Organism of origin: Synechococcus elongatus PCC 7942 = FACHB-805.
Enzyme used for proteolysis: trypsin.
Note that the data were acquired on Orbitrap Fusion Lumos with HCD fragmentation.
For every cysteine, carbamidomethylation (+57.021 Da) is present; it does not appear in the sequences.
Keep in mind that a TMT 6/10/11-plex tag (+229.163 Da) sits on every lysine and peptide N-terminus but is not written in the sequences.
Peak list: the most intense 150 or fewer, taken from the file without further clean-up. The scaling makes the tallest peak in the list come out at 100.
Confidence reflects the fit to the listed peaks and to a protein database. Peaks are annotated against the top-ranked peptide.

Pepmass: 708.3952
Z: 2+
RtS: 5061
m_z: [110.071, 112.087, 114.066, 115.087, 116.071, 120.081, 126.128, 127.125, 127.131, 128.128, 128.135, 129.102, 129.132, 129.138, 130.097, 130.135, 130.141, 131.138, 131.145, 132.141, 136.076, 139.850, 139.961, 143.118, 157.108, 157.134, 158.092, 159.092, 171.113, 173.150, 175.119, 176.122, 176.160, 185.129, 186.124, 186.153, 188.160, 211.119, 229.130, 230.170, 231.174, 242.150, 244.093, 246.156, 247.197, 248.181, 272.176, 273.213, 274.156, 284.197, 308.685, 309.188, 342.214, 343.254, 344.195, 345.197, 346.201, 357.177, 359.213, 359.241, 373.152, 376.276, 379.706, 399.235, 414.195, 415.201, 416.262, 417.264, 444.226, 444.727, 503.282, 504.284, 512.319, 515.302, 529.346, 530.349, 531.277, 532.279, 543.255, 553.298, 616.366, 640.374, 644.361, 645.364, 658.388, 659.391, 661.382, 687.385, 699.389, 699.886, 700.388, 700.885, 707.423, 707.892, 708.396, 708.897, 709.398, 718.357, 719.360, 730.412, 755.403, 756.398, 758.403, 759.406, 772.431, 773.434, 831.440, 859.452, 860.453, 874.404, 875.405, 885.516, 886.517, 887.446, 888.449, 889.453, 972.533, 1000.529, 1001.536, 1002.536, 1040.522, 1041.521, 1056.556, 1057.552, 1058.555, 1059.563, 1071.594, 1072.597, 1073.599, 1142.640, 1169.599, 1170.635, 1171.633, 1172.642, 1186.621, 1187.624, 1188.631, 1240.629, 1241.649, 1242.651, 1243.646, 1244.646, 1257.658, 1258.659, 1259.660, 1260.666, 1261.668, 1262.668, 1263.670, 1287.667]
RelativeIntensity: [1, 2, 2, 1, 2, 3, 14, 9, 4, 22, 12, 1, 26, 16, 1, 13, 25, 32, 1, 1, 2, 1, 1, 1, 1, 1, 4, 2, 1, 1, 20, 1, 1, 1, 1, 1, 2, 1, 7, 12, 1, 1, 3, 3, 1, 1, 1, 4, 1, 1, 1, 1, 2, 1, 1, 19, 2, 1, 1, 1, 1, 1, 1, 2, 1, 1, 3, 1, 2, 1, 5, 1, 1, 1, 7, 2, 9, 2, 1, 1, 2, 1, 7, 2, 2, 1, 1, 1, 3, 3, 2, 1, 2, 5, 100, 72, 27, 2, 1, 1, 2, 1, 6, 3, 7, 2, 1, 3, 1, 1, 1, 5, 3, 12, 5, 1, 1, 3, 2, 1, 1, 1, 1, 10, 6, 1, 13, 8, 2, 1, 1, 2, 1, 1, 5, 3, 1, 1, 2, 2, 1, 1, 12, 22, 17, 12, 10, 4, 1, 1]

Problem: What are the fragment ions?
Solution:
y1 +R	175.119
y2 +A	246.156
y3 +L	359.241
y4 +G	416.262
y5 +L	529.346
y6 +E	658.388
y7 +N	772.431
y8 +I	885.516
y9 +W	1071.594
b1 +D	345.197
b2 +W	531.277
b3 +I	644.361
b4 +N	758.403
b5 +E	887.446
b6 +L	1000.529
b7 +G	1057.552
b8 +L	1170.635
y1-H2O	157.108
y1-NH3	158.092
y2-NH3	229.130
y3-NH3	342.214
y4-NH3	399.235
y5-NH3	512.319
y6-H2O	640.374
y7-NH3	755.403
b7-NH3	1040.522
a2	503.282
a3	616.366
a4	730.412
a5	859.452
a6	972.533
a8	1142.640
precursor-H2O^2	699.389
precursor-NH3^2	699.886
precursor^2	708.396
internal-LG-CO	143.118
internal-LA-CO	157.134
internal-LG	171.113
internal-LA	185.129
internal-GLA	242.150
internal-NE	244.093
internal-LGL	284.197
internal-INE	357.177
internal-NELG	414.195
internal-WINE	543.255
immonium R-NH3	112.087
immonium W	159.092
cleaved tag	230.170
reporter	126.128
reporter	127.125
reporter	127.131
reporter	128.128
reporter	128.135
reporter	129.132
reporter	129.138
reporter	130.135
reporter	130.141
reporter	131.138
reporter	131.145
reporter isotope	132.141
y1 isotope	176.122
cleaved tag isotope	231.174
b1 isotope	346.201
internal-NELG isotope	415.201
y4 isotope	417.264
a2 isotope	504.284
y5 isotope	530.349
b2 isotope	532.279
b3 isotope	645.364
y6 isotope	659.391
precursor-NH3^2 isotope	700.388
precursor-NH3^2 2nd isotope	700.885
precursor^2 isotope	708.897
precursor^2 2nd isotope	709.398
y7-NH3 isotope	756.398
b4 isotope	759.406
y7 isotope	773.434
a5 isotope	860.453
y8 isotope	886.517
b5 isotope	888.449
b5 2nd isotope	889.453
b6 isotope	1001.536
b6 2nd isotope	1002.536
b7-NH3 isotope	1041.521
b7 isotope	1058.555
b7 2nd isotope	1059.563
y9 isotope	1072.597
y9 2nd isotope	1073.599
b8 isotope	1171.633
b8 2nd isotope	1172.642

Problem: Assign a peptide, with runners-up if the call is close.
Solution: DWINELGLAR (prob. 0.99)

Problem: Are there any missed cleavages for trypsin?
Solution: None.

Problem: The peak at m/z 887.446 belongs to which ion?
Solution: mz=887.446; ion=b5; description=the first 5 residues (DWINE), charge 1+